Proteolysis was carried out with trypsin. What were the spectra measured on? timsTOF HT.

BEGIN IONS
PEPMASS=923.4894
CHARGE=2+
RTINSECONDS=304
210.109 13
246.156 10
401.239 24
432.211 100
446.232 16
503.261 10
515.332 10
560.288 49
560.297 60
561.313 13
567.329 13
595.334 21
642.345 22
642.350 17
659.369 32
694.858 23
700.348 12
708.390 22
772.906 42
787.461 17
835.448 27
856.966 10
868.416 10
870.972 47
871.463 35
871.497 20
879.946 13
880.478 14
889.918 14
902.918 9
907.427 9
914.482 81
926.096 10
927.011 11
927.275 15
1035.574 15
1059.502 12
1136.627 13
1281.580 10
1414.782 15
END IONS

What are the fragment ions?
432.211 (y5), 560.297 (y6 +K), 659.369 (y7 +V), 787.461 (y8 +K), 1035.574 (y10 +FT), 1136.627 (y11 +T), 694.858 (y13++ +HD), 772.906 (y15++ +VG), 401.239 (b4), 1059.502 (b10), 1414.782 (b13 +KVK), 835.448 (b16++ +PSA), 870.972 (b17++ +A), 642.345 (y7-NH3), 871.497 (y9-NH3), 871.463 (y17-NH3++), 914.482 (p-H2O++)

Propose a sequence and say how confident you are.
STLVGHDTFTKVKPSAAS
Posterior probability: 0.99

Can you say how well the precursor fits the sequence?
Computed m/z 923.4889, giving +0.6 ppm error.

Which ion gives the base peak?
m/z 432.211 is due to y5, that is, the last 5 residues (PSAAS), charge 1+.

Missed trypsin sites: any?
1 missed, following K11.

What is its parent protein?
Streptavidin (P22629, Streptomyces avidinii), residues 146 to 163.